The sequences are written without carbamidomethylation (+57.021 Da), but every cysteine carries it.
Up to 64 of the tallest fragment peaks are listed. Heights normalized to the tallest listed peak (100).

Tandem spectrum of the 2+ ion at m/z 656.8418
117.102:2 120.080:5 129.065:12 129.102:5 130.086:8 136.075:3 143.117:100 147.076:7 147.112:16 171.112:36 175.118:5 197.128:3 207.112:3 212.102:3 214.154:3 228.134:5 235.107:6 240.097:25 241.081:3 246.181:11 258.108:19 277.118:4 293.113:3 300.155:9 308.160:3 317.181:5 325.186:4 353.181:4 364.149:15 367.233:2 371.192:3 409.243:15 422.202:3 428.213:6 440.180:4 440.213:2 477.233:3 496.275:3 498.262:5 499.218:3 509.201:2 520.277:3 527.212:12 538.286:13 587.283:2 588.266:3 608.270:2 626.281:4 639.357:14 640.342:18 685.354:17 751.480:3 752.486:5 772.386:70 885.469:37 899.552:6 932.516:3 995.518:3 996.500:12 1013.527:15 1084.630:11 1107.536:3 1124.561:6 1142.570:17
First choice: GIEQISFEYVK
Probability correct: 99%
Runners-up: none close
Molecular formula: C61H93N13O19
Calculated mass: 1311.6711 Da
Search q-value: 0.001
Residues whose order the peaks leave open: G1-I2
Fragment matches:
120.080,imm(F)
129.102,y(1)-18
130.086,y(1)-17
136.075,imm(Y)
143.117,a(2)
147.112,y(1)
171.112,b(2)
207.112,internal SF-28
235.107,internal SF
240.097,internal EQ-18
246.181,y(2)
258.108,internal EQ
277.118,internal FE
293.113,internal EY
300.155,b(3)
353.181,internal IEQ-18
364.149,internal SFE
371.192,internal IEQ
409.243,y(3)
428.213,b(4)
440.180,internal FEY
477.233,internal ISFE
498.262,y(8)-18(2+)
520.277,y(4)-18
527.212,internal SFEY
538.286,y(4)
685.354,y(5)
772.386,y(6)
885.469,y(7)
995.518,y(8)-18
996.500,y(8)-17
1013.527,y(8)
1124.561,y(9)-18
1142.570,y(9)

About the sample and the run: Recorded for this sample: organism: Brassica napus; material: rapeseed protein isolate; extract: alkaline extraction, acid precipitation, soluble at pH 7.2, ultrafiltration 3 kDa. Digestion enzyme: trypsin. The mass spectrometer used was Orbitrap Exploris 480, with HCD as the fragmentation method.